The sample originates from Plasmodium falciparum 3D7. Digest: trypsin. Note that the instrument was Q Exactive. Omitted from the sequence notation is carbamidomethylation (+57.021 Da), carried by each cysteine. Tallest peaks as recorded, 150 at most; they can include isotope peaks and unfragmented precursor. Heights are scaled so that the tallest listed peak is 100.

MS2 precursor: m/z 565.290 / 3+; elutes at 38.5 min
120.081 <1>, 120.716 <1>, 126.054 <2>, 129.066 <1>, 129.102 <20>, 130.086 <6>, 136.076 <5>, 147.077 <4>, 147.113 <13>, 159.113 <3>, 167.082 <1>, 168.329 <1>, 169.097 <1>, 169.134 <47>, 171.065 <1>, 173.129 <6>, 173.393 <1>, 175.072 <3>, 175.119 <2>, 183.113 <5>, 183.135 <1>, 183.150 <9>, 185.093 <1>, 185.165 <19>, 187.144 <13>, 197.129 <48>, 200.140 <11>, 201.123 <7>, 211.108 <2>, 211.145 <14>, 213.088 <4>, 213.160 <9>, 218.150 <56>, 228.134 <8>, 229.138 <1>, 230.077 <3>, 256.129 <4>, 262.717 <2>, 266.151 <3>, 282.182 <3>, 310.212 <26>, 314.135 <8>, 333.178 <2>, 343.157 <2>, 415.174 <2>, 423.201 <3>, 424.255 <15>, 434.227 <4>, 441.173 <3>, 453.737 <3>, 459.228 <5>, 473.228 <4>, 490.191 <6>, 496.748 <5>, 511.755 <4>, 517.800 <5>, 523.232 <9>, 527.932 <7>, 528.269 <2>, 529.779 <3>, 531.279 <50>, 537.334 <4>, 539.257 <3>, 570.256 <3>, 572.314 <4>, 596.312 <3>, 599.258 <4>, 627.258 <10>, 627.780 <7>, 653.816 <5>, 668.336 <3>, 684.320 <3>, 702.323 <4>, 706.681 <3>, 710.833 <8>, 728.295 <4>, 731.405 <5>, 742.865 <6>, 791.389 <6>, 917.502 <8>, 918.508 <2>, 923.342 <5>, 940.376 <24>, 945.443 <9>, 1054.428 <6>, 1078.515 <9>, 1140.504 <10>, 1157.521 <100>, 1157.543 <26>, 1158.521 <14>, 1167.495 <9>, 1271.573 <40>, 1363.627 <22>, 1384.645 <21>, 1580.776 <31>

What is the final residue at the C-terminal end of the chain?
Lysine, written K.

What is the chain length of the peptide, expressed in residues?
The peptide is 15 residues long.

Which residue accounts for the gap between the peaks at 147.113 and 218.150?
Observed difference: 71.037. Matching residue: alanine (A). Residue mass: 71.037.

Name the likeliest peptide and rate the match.
1) IPVINPDYNHPTDAK: high

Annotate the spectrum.
1157.521: y10
218.150: y2
531.279: y5
197.129: int(PV)
169.134: int(PV-28)
1271.573: y11
1580.776: y14
310.212: b3
1384.645: y12
129.102: y1-18
185.165: int(VI-28)
424.255: int(PVIN)
1158.521: y10 M+1
211.145: b2
147.113: y1
200.140: y2-18
1140.504: y10-17
183.150: a2
213.160: int(VI)
945.443: y8
314.135: int(PTD)
228.134: int(IN)
201.123: y2-17
627.780: y11-17(2+)
490.191: int(NPDY)
130.086: y1-17
731.405: b7-18
136.076: imm Y
537.334: b5
473.228: y8(2+)
434.227: y4
213.088: int(PD)
668.336: y6
684.320: y12-17(2+)
570.256: y10-18(2+)
415.174: int(YNH)
333.178: y3
185.093: int(PD-28)
229.138: int(IN) M+1

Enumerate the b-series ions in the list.
b2, b3 and b5.

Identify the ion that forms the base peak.
m/z 1157.521: y10, the last 10 residues (PDYNHPTDAK), charge 1+.